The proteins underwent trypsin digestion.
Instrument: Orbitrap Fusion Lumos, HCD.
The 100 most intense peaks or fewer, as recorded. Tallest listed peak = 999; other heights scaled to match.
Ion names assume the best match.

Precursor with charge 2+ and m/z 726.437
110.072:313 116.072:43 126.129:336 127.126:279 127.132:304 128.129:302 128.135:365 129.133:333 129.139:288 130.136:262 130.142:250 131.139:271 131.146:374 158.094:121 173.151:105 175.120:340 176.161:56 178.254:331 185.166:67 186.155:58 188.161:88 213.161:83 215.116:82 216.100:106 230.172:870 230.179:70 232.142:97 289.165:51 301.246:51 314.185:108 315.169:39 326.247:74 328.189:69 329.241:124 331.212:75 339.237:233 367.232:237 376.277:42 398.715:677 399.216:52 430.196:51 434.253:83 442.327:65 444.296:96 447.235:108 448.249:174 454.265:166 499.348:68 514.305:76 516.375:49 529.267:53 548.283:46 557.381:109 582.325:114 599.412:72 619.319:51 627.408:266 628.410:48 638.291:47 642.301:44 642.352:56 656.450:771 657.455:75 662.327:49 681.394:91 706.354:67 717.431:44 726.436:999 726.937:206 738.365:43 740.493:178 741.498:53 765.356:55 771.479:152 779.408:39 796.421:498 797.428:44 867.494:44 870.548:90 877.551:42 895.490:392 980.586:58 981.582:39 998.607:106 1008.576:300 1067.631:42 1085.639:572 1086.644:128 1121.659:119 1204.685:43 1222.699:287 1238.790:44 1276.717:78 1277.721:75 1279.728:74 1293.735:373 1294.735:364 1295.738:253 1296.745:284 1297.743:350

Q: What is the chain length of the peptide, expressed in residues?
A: Its length is 11 residues.

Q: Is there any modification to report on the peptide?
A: Yes, the peptide has a TMT 6/10/11-plex tag on the N-terminus.

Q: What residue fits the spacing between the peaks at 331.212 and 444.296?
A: The spacing of 113.084 matches leucine or isoleucine (L/I), whose residue mass is 113.084.

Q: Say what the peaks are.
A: 110.07 [imm(H)] | 126.13 [tag reporter] | 127.13 [tag reporter] | 127.13 [tag reporter] | 128.13 [tag reporter] | 128.14 [tag reporter] | 129.13 [tag reporter] | 129.14 [tag reporter] | 130.14 [tag reporter] | 130.14 [tag reporter] | 131.14 [tag reporter] | 131.15 [tag reporter] | 158.09 [y1-NH3] | 175.12 [y1] | 185.17 [VI-CO internal] | 213.16 [VI internal] | 215.12 [y2-NH3] | 216.10 [SQ internal] | 230.17 [cleaved tag] | 232.14 [y2] | 314.19 [y3-NH3] | 315.17 [SQV internal] | 326.25 [VII internal] | 328.19 [DVI internal] | 331.21 [y3] | 339.24 [a1] | 367.23 [b1] | 398.72 [b5 2+] | 399.22 [b5 2+ isotope] | 430.20 [SQVD internal] | 444.30 [y4] | 448.25 [b6 2+] | 454.27 [b2] | 557.38 [y5] | 582.33 [b3] | 656.45 [y6] | 657.46 [y6 isotope] | 681.39 [b4] | 717.43 [p-H2O 2+] | 726.44 [p 2+] | 726.94 [p 2+ isotope] | 771.48 [y7] | 796.42 [b5] | 797.43 [b5 isotope] | 867.49 [a6] | 870.55 [y8] | 895.49 [b6] | 980.59 [a7] | 981.58 [a7 isotope] | 998.61 [y9] | 1008.58 [b7] | 1067.63 [y10-H2O] | 1085.64 [y10] | 1086.64 [y10 isotope] | 1121.66 [b8]

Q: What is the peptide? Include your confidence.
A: [TMT6plex]-HSQVDVIIVGR [99%]

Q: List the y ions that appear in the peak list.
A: y1, y2, y3, y4, y5, y6, y7, y8, y9 and y10.

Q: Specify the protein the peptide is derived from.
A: Exodeoxyribonuclease 7 large subunit (xseA, Q24V00), residues 196 to 206.

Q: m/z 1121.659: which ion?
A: You are looking at b8 at m/z 1121.659, which corresponds to the first 8 residues (HSQVDVII), charge 1+.

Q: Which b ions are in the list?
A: b1, b2, b3, b4, b5, b6, b7 and b8.